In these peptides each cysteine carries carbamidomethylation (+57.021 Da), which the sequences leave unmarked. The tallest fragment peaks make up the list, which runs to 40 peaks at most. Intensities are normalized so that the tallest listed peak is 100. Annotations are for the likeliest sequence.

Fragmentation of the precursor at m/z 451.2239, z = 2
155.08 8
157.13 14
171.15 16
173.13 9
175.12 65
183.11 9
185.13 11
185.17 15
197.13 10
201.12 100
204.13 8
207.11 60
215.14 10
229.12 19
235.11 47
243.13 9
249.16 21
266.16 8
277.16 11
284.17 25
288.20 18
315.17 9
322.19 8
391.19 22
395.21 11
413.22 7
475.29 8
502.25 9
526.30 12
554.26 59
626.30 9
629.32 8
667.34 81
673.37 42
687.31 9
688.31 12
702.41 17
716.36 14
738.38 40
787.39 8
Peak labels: [(175.12, "y1+ +R"), (391.19, "y3+ +TD"), (554.26, "y4+ +Y"), (667.34, "y5+ +I"), (738.38, "y6+ +A"), (235.11, "b2+ +YA"), (207.11, "a2+"), (157.13, "internal AI-CO"), (185.13, "internal AI"), (249.16, "internal IY-CO"), (277.16, "internal IY")]
Interpretation: YAIYTDR
Match confidence: 0.99
Competing matches: none found
PTMs: none
Explained intensity: 49%
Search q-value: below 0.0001
Source protein: 4-vinyl reductase 4VR domain-containing protein (aq_1655, O67571)
Protein's organism: Aquifex aeolicus
Precursor neutral mass: 900.433 Da

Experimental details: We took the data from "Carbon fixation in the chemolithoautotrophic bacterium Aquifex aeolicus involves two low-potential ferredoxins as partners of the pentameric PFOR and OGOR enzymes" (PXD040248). The sample was taken from Aquifex aeolicus. The sample: strain: VF5; material: cells; medium: SME mineral medium with thiosulfate under H2/CO2; time: late exponential phase; extract: total protein extract (5% SDS), S-Trap digestion. Digest: trypsin. Instrument: Q Exactive, HCD.